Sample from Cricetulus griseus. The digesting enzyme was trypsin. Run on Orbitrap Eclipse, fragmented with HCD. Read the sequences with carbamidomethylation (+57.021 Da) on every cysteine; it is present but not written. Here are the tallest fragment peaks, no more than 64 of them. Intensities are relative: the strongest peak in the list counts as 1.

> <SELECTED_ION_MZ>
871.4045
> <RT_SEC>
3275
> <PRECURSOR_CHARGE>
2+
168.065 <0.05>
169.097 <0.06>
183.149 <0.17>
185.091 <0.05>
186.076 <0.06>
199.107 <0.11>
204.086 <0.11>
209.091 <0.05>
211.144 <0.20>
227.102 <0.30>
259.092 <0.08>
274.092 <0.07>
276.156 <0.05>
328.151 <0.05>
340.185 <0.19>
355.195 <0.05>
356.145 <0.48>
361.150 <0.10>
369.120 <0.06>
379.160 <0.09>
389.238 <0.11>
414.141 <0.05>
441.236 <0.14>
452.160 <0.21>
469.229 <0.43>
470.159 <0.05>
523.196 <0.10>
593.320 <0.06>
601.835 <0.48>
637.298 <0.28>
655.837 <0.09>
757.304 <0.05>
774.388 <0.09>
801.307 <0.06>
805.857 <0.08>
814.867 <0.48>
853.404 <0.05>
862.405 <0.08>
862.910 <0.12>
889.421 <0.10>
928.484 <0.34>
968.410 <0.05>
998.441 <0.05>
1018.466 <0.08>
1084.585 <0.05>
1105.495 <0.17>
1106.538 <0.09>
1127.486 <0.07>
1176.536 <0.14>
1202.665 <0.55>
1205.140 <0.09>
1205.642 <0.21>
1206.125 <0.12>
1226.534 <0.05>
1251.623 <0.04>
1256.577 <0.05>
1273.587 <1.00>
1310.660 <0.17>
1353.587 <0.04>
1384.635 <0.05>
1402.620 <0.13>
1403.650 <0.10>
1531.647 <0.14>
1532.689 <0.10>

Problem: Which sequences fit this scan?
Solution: LPEEPASEDEQQLEK 0.99

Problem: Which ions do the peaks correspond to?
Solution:
int PA	169.097
a2+	183.149
int PE-CO	199.107
int PE-H2O	209.091
b2+	211.144
int PE	227.102
int EE	259.092
y2+	276.156
b3+	340.185
int PEE	356.145
y3+	389.238
a4+	441.236
b4+	469.229
y11++	637.298
y6+	774.388
y14-H2O++	805.857
y14++	814.867
b8+	853.404
prec-H2O++	862.405
prec-NH3++	862.910
y7+	889.421
b9+	968.410
y8+	1018.466
y9+	1105.495
y10+	1176.536
y11-NH3+	1256.577
y11+	1273.587
b12+	1353.587
y12-H2O+	1384.635
y12+	1402.620
y13+	1531.647

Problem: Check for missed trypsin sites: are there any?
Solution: No missed sites.